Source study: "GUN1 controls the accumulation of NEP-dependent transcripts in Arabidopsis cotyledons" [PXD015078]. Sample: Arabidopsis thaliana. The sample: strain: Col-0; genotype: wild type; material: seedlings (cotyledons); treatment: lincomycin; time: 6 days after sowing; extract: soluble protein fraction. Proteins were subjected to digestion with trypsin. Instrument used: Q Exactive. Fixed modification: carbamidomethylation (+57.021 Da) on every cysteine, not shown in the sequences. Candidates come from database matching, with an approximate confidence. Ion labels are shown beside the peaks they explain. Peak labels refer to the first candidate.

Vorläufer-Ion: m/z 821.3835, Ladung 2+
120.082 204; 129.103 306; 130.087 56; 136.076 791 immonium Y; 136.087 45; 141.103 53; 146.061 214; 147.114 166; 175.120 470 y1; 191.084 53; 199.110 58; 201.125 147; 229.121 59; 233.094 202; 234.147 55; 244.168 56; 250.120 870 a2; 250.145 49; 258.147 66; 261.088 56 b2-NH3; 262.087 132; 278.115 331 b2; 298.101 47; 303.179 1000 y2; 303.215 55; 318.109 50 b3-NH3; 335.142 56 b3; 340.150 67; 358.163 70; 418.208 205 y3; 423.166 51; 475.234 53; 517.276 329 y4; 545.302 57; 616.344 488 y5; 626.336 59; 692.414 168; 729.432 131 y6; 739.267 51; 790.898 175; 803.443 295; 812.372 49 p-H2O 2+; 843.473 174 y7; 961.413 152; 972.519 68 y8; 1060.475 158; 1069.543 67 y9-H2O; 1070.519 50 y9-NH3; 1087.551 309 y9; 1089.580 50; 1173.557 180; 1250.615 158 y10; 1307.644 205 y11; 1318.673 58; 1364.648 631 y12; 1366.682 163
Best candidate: NYGGYS[Formyl]ENIVVDQR, 0.90
Modifications: formylation on S6; Theoretical neutral mass: 1640.7431 Da; Matched intensity: 63%; Source protein: Probable cinnamyl alcohol dehydrogenase 9 (CAD9, P42734); Residues: 134-147; Protein's organism: Arabidopsis thaliana; Observed mass: 1640.752 Da